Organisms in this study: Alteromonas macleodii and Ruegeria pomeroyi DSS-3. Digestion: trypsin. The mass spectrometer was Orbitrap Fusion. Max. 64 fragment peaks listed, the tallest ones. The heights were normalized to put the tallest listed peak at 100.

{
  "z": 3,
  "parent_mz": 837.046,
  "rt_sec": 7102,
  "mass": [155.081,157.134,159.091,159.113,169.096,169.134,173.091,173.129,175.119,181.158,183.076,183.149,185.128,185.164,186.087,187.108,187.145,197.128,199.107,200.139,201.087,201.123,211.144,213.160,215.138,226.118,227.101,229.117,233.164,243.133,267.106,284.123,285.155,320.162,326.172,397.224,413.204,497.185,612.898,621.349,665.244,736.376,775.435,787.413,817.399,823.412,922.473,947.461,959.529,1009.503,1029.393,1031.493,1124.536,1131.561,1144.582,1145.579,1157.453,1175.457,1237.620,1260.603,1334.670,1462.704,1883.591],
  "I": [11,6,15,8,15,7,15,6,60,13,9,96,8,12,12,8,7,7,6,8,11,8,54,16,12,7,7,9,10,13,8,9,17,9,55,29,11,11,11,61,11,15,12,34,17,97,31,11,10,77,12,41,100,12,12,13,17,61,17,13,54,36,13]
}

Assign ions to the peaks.
* 175.119 = y(1) +R
* 621.349 = y(4) +WFI
* 736.376 = y(5) +D
* 823.412 = y(6) +S
* 922.473 = y(7) +V
* 1009.503 = y(8) +S
* 1124.536 = y(9) +D
* 1237.620 = y(10) +L
* 1334.670 = y(11) +P
* 201.087 = b(2) +EA
* 1175.457 = b(10)
* 183.076 = b(2)-H2O
* 1029.393 = b(9)-H2O
* 1157.453 = b(10)-H2O
* 173.091 = a(2)
* 159.113 = internal SV-CO
* 169.096 = internal SV-H2O
* 183.149 = internal PL-CO
* 187.108 = internal SV
* 201.123 = internal LD-CO
* 211.144 = internal PL
* 226.118 = internal QP
* 229.117 = internal LD
* 267.106 = internal EH
* 326.172 = internal PLD
* 413.204 = internal PLDS
* 159.091 = immonium W

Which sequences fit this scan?
1. EASEEHYSNQPLDSVSDWFIR [0.99]

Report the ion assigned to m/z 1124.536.
Ion: y(9). m/z: 1124.536. Corresponds to the last 9 residues (DSVSDWFIR), charge 1+.

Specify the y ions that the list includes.
y1, y4, y5, y6, y7, y8, y9, y10 and y11.

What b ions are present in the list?
b2 and b10.

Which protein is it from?
Uncharacterized protein (SPO1236, Q5LU22, Ruegeria pomeroyi), residues 202 to 222.